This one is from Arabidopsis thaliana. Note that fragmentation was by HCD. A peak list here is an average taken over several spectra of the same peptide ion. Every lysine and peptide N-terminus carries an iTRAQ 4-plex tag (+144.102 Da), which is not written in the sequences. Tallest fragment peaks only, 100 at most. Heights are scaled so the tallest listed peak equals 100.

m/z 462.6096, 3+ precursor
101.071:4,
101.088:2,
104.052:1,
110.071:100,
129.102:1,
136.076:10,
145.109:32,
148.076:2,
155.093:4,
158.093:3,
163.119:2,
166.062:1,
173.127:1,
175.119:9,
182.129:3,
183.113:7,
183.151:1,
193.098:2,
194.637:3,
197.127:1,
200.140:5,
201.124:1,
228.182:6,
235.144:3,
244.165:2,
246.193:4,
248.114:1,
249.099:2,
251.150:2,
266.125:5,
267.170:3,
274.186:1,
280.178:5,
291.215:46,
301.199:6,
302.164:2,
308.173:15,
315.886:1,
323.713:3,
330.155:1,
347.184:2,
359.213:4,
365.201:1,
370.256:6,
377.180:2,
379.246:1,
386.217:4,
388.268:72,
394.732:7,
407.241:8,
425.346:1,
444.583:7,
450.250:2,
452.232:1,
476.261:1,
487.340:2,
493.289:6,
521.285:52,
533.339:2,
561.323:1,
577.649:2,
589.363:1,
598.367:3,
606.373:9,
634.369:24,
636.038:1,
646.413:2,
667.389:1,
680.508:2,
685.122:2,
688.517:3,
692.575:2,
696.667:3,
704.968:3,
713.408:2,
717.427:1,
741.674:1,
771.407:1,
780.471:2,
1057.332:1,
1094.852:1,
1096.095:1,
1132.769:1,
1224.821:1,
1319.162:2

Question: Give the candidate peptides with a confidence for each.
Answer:
- YVNIHQVPK (very strong, 99%)

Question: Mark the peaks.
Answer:
  101.071 imm. Q
  110.071 imm. H
  136.076 imm. Y
  145.109 tag ion
  194.637 y2++
  197.127 internal VP
  251.150 internal IH
  266.125 internal HQ
  274.186 y1-NH3+
  280.178 a1+
  291.215 y1+
  308.173 b1+
  370.256 y2-H2O+
  379.246 a2+
  386.217 b5++
  388.268 y2+
  407.241 b2+
  450.250 b6++
  487.340 y3+
  493.289 a3+
  521.285 b3+
  598.367 y4-NH3+
  606.373 a4+
  634.369 b4+

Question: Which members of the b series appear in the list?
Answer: b1, b2, b3, b4, b5 and b6.

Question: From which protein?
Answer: Large ribosomal subunit protein uL5c (RPL5, O04603), residues 77 to 85.

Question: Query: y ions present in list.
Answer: y1, y2 and y3.

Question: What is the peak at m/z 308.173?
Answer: The m/z 308.173 peak is b1+, meaning the first residue (Y), charge 1+.